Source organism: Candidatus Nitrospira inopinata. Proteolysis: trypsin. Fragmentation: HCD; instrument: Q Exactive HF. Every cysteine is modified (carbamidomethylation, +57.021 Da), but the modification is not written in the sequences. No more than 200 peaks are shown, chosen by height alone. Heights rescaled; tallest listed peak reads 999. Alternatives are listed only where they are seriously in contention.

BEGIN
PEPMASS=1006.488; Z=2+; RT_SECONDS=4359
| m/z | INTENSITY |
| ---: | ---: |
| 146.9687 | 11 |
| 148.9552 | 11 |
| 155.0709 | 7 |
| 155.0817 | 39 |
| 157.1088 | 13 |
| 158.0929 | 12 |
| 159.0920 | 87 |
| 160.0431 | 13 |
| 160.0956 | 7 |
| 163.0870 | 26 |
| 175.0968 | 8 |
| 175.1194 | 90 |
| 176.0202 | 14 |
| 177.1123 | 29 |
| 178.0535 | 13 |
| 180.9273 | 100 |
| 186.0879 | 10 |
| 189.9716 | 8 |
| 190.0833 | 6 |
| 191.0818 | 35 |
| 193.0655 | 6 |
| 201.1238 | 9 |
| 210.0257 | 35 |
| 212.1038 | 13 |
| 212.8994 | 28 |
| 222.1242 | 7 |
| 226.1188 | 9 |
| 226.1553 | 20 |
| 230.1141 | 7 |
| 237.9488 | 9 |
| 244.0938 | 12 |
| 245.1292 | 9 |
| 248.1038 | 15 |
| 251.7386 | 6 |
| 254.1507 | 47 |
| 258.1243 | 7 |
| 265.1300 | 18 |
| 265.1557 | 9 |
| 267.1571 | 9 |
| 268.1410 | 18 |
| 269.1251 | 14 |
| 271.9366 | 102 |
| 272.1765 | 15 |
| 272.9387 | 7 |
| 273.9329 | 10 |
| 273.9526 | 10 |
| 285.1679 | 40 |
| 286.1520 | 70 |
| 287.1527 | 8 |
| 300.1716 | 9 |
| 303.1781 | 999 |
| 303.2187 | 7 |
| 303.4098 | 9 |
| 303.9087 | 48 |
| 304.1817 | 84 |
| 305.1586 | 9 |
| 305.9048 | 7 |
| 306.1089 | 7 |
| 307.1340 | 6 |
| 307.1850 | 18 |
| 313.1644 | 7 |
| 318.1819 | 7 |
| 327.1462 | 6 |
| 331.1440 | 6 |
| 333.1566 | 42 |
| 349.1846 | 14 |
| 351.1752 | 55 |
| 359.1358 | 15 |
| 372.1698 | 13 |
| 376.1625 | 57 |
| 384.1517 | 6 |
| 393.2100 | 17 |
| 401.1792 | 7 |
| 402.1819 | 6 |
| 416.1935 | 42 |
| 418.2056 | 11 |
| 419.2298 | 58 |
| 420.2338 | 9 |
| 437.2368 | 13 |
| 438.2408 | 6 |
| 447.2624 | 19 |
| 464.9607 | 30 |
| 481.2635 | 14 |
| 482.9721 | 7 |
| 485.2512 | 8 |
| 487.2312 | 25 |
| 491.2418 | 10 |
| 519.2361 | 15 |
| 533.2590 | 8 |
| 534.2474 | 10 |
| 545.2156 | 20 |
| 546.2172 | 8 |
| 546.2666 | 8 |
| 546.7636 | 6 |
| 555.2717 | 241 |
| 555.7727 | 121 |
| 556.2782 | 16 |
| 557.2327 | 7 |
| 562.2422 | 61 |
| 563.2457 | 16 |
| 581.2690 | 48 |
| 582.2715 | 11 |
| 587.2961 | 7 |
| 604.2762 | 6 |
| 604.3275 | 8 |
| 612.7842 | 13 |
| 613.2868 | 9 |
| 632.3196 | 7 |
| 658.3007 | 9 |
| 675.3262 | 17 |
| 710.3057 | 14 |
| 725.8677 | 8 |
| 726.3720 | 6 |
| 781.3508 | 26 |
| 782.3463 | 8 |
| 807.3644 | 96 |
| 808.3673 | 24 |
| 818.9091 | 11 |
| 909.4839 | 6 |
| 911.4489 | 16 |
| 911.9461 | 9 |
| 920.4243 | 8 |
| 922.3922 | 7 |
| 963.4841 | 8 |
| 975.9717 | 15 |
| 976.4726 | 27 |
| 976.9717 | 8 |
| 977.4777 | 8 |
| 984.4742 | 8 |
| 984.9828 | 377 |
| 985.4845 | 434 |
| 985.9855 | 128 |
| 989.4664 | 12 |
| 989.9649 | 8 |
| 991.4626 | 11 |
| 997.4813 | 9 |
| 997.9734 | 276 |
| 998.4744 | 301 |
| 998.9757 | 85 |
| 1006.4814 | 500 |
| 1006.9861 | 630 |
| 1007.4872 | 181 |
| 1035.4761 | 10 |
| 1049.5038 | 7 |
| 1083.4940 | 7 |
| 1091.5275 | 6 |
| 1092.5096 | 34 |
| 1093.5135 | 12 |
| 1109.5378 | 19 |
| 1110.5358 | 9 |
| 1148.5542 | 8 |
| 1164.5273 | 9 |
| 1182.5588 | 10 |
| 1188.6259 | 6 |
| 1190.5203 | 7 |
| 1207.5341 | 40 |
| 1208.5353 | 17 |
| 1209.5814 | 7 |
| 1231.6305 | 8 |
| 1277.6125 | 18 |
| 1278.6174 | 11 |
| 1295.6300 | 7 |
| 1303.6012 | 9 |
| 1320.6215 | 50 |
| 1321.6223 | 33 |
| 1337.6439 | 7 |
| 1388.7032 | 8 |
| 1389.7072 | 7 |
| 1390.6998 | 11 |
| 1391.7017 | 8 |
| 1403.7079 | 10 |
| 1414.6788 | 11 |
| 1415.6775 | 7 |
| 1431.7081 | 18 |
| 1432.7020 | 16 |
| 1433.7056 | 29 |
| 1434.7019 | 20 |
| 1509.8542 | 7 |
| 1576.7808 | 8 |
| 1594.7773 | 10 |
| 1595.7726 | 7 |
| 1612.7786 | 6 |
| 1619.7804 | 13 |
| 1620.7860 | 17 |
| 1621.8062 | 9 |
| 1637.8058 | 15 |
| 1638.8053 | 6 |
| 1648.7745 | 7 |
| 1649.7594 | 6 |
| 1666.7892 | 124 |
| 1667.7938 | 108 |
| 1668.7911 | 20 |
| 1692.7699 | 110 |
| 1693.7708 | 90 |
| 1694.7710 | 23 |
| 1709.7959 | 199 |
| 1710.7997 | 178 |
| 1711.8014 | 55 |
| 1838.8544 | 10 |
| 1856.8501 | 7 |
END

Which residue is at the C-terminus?
R, that is, arginine.

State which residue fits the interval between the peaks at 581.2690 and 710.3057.
The observed gap, 129.0367, agrees with the residue mass of glutamate (E), 129.0426.

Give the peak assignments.
m/z 157.1088: y1-H2O
m/z 158.0929: y1-NH3
m/z 159.0920: imm W
m/z 160.0956: imm W M+1
m/z 163.0870: a1
m/z 175.1194: y1
m/z 186.0879: internal GQ
m/z 191.0818: b1
m/z 244.0938: internal DQ
m/z 248.1038: b2
m/z 272.1765: internal WI-CO
m/z 285.1679: y2-H2O
m/z 286.1520: y2-NH3
m/z 287.1527: y2-NH3 M+1
m/z 300.1716: internal WI
m/z 303.1781: y2
m/z 359.1358: b3-NH3
m/z 372.1698: internal GQW
m/z 376.1625: b3
m/z 401.1792: y3-NH3
m/z 418.2056: y3
m/z 485.2512: internal GQWI
m/z 534.2474: a4
m/z 545.2156: b4-NH3
m/z 546.2172: b4-NH3 M+1
m/z 546.2666: y9-H2O++
m/z 546.7636: y9-H2O++ M+1
m/z 555.2717: y9++
m/z 555.7727: y9++ M+1
m/z 556.2782: y9++ M+2
m/z 562.2422: b4
m/z 563.2457: b4 M+1
m/z 581.2690: y4
m/z 582.2715: y4 M+1
m/z 604.2762: y10-NH3++
m/z 612.7842: y10++
m/z 613.2868: y10++ M+1
m/z 658.3007: b5-NH3
m/z 675.3262: b5
m/z 710.3057: y5
m/z 725.8677: y12++
m/z 726.3720: y12++ M+1
m/z 781.3508: y6
m/z 818.9091: y13++
m/z 911.4489: y15++
m/z 911.9461: y15++ M+1
m/z 920.4243: y7-NH3
m/z 991.4626: y8-NH3
m/z 997.4813: precursor-H2O++
m/z 997.9734: precursor-NH3++
m/z 998.4744: precursor-NH3++ M+1
m/z 998.9757: precursor-NH3++ M+2
m/z 1006.4814: precursor++
m/z 1006.9861: precursor++ M+1
m/z 1007.4872: precursor++ M+2
m/z 1091.5275: y9-H2O
m/z 1092.5096: y9-NH3
m/z 1093.5135: y9-NH3 M+1
m/z 1109.5378: y9
m/z 1110.5358: y9 M+1
m/z 1207.5341: y10-NH3
m/z 1208.5353: y10-NH3 M+1
m/z 1231.6305: b10
m/z 1320.6215: y11-NH3
m/z 1321.6223: y11-NH3 M+1
m/z 1337.6439: y11
m/z 1403.7079: a12
m/z 1414.6788: b12-NH3
m/z 1415.6775: b12-NH3 M+1
m/z 1431.7081: b12
m/z 1432.7020: b12 M+1
m/z 1433.7056: y12-NH3
m/z 1434.7019: y12-NH3 M+1
m/z 1594.7773: b13
m/z 1595.7726: b13 M+1
m/z 1619.7804: y13-NH3
m/z 1620.7860: y13-NH3 M+1
m/z 1692.7699: b14-NH3
m/z 1693.7708: b14-NH3 M+1
m/z 1694.7710: b14-NH3 M+2
m/z 1709.7959: b14
m/z 1710.7997: b14 M+1
m/z 1711.8014: b14 M+2

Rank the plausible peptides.
(+43.01)-FGQWILDTARAEYDQR [90%]

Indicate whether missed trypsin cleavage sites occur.
1 missed, following R10.

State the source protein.
Protogloblin ApPgb (NITINOP_1476, A0A0S4KPT6), residues 94 to 109.

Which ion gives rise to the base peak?
m/z 303.1781 is identified as y2, representing the last 2 residues (QR), charge 1+.

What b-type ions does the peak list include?
b1, b2, b3, b4, b5, b10, b12, b13 and b14.